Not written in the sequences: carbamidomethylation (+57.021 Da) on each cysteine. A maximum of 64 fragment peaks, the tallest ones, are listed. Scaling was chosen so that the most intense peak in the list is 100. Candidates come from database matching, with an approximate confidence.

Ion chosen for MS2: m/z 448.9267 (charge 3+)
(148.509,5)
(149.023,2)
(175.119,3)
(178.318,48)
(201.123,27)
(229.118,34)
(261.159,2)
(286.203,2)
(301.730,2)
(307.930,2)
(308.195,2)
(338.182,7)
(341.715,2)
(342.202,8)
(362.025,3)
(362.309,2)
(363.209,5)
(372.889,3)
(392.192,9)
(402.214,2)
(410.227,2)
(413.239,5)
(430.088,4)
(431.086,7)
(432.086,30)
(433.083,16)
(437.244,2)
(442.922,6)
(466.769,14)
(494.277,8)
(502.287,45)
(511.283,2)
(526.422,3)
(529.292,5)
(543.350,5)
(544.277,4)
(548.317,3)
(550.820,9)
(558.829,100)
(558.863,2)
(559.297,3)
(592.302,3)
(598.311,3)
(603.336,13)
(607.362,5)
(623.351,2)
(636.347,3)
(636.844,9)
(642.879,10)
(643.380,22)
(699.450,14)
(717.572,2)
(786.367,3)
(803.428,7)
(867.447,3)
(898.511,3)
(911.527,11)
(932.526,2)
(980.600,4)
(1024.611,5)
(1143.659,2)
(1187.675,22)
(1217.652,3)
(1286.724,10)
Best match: DLLAIRDPLYR
Reliability: tentative, 50%
Also possible: DLLALRDPLYR [tentative, 50%]
Leucine and isoleucine cannot be told apart here.
Precursor neutral mass: 1343.758 Da
Ions assigned for the first candidate: 175.119 = y1 +R | 338.182 = y2 +Y | 548.317 = y4 +PL | 410.227 = y6(2+) +RD | 932.526 = y7 +I | 466.769 = y7(2+) | 502.287 = y8(2+) +A | 558.829 = y9(2+) +L | 372.889 = y9(3+) | 803.428 = z6 | 402.214 = z6(2+) | 494.277 = z8(2+) +AI | 550.820 = z9(2+) +L | 607.362 = z10(2+) +L | 229.118 = b2 +DL | 342.202 = b3 +L | 413.239 = b4 +A | 341.715 = b6(2+) +IR | 543.350 = c5 | 699.450 = c6 +R | 911.527 = c8 +DP | 1024.611 = c9 +L | 1187.675 = c10 +Y | 201.123 = a2 | 442.922 = parent-H2O(3+)

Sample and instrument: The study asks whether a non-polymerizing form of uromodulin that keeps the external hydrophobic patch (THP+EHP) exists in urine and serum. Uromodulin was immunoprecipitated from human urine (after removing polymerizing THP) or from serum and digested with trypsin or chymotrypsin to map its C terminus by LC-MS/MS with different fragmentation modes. Digestion of the proteins employed trypsin. Frag. method: EThcD.